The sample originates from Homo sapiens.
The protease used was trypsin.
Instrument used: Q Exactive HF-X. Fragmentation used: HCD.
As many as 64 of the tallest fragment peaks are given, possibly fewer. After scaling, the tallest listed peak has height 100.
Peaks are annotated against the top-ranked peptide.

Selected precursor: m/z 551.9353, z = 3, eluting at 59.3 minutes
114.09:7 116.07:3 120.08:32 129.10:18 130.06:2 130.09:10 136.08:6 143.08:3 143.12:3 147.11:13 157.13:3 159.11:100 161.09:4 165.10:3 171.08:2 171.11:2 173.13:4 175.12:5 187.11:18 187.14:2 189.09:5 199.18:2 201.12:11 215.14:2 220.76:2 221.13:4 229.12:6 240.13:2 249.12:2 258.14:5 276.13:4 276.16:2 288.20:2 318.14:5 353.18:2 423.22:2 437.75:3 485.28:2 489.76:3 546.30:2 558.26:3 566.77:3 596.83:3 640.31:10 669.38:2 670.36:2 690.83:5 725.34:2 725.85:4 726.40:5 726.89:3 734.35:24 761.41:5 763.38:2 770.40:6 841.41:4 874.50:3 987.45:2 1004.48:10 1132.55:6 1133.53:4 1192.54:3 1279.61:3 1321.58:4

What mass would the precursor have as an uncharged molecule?
Evaluating 3 × (m/z − 1.00728) gives 1652.784 Da.

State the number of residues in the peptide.
The peptide is 13 residues long.

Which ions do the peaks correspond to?
ion	m/z
F immonium	120.08
y1-H2O	129.10
y1-NH3	130.09
Y immonium	136.08
y1	147.11
a2	159.11
internal ST-CO	161.09
internal ST-H2O	171.08
b2	187.11
internal ST	189.09
internal TF-CO	221.13
internal TF	249.12
y2-H2O	258.14
internal FQ	276.13
y2	276.16
y3	423.22
y8-NH3++	558.26
y8++	566.77
y9++	640.31
y10++	690.83
y11-H2O++	725.34
y11-H2O++ isotope	725.85
y5	726.40
y11++	734.35
y6	841.41
y7-NH3	987.45
y7	1004.48
y8	1132.55
y9	1279.61

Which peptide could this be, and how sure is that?
SVSTFQYDRFFEK, probability 99%

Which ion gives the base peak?
m/z 159.11 represents a2, namely the first 2 residues (SV), charge 1+, minus CO.

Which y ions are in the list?
y1, y2, y3, y5, y6, y7, y8, y9, y10 and y11.

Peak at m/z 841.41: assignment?
At m/z 841.41: y6, corresponding to the last 6 residues (DRFFEK), charge 1+.